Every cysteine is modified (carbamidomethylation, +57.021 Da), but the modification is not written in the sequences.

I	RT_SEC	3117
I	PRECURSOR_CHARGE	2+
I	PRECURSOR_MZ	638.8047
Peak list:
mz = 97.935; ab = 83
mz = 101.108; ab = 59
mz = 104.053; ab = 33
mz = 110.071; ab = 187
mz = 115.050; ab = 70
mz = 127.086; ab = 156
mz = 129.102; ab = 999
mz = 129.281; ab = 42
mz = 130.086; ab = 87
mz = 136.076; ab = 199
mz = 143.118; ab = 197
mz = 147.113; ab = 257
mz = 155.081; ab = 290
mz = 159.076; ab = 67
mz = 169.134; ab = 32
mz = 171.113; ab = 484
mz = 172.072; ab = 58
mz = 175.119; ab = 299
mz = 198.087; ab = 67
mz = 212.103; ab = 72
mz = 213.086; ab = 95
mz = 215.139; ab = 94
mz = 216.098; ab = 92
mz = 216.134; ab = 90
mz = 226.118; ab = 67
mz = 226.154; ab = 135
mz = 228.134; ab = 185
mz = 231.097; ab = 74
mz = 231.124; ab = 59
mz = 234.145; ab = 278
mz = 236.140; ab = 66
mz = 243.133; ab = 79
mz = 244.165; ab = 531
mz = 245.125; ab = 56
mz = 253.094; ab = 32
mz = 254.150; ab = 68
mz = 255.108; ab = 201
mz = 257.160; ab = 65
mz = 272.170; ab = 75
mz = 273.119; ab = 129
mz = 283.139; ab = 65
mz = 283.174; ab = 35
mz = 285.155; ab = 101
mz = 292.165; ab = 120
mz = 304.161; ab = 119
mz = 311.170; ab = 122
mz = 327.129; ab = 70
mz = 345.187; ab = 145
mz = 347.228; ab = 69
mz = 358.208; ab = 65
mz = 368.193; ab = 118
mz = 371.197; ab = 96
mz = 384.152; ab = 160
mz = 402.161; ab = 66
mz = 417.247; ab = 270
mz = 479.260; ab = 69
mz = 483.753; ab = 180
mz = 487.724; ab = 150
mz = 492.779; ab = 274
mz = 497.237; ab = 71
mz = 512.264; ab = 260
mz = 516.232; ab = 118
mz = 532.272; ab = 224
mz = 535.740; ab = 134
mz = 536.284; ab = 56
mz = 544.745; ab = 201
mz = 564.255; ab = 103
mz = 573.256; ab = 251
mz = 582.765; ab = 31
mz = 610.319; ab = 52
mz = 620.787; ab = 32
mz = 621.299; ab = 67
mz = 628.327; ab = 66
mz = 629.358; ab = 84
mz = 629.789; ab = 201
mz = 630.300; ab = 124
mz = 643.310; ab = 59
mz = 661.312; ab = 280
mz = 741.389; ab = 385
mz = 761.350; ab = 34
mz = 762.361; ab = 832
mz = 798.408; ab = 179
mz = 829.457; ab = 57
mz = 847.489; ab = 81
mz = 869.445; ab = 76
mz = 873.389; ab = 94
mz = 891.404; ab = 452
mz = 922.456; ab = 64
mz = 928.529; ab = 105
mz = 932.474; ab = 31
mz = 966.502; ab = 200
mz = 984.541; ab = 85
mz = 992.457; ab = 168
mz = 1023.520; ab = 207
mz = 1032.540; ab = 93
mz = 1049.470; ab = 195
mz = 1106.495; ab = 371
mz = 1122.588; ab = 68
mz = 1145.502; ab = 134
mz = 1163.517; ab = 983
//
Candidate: IGGGTETEDLER, near certain, 99%
Formula: C51H85N15O23 | Calculated monoisotopic mass: 1275.5943 Da | Intensity explained: 46% | Protein match: Glutaredoxin-2, mitochondrial (NEMVEDRAFT_v1g227249, A7SJ69) | Protein positions: 83-94 | Species: Nematostella vectensis | Precursor neutral mass: 1275.595 Da | Cleavage: one end was not made by the enzyme | Order not fixed by the main ion series: none
Assigned peaks:
  175.119 y1 +R
  304.161 y2 +E
  417.247 y3 +L
  532.272 y4 +D
  661.312 y5 +E
  762.361 y6 +T
  891.404 y7 +E
  992.457 y8 +T
  1049.470 y9 +G
  1106.495 y10 +G
  1163.517 y11 +G
  171.113 b2 +IG
  228.134 b3 +G
  285.155 b4 +G
  643.310 y5-H2O
  873.389 y7-H2O
  487.724 y8-H2O^2
  516.232 y9-H2O^2
  544.745 y10-H2O^2
  1145.502 y11-H2O
  573.256 y11-H2O^2
  368.193 b5-H2O
  497.237 b6-H2O
  143.118 a2
  257.160 a4
  115.050 int GG
  159.076 int GT
  172.072 int GGG
  198.087 int GGT-H2O
  213.086 int TE-H2O
  215.139 int LE-CO
  216.098 int GGT
  231.097 int TE
  243.133 int LE
  273.119 int GGGT

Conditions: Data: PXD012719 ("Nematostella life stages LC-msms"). organism=Nematostella vectensis. Enzyme: trypsin. Acquisition: HCD on Q Exactive.